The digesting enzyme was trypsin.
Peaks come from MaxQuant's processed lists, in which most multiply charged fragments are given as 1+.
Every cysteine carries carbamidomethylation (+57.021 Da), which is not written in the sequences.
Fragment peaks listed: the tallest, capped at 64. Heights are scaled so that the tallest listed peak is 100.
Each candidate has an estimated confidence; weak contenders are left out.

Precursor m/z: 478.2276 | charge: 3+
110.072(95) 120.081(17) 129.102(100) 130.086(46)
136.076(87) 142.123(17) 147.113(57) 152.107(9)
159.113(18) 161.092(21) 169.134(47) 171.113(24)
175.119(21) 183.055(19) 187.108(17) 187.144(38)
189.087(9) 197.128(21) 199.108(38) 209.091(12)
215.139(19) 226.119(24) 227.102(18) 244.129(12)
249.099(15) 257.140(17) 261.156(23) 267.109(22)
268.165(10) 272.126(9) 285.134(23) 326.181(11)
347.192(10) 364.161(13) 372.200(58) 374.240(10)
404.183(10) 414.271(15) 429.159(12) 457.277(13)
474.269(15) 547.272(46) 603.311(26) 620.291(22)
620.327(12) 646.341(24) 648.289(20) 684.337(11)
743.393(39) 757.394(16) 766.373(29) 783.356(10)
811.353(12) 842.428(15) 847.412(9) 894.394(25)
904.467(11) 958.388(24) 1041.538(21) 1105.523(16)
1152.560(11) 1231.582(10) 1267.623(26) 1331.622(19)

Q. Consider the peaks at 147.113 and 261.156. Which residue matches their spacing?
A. For a gap of 114.043, the match is asparagine (N), with residue mass 114.043.

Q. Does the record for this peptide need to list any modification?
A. Yes, it bears oxidation on M8.

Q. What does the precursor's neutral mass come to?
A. 1431.661 Da, calculated as (m/z − 1.00728) × 3.

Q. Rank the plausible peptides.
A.
- TPEHFHYM[Oxidation]LNK 99%

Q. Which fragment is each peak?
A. 129.102 [y1-H2O] | 110.072 [H immonium] | 136.076 [Y immonium] | 147.113 [y1] | 130.086 [y1-NH3] | 199.108 [b2] | 1267.623 [y10-CH4SO] | 894.394 [b7-H2O] | 171.113 [a2] | 261.156 [y2] | 648.289 [int(PEHFH)] | 1331.622 [y10] | 120.081 [F immonium] | 757.394 [y6-CH4SO] | 1105.523 [y8] | 457.277 [y4-CH4SO] | 364.161 [int(PEH)] | 811.353 [int(PEHFHY)] | 244.129 [y2-NH3] | 684.337 [y5] | 904.467 [y7-CH4SO] | 374.240 [y3]

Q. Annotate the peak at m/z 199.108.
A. For m/z 199.108, the assignment is b2: the first 2 residues (TP), charge 1+.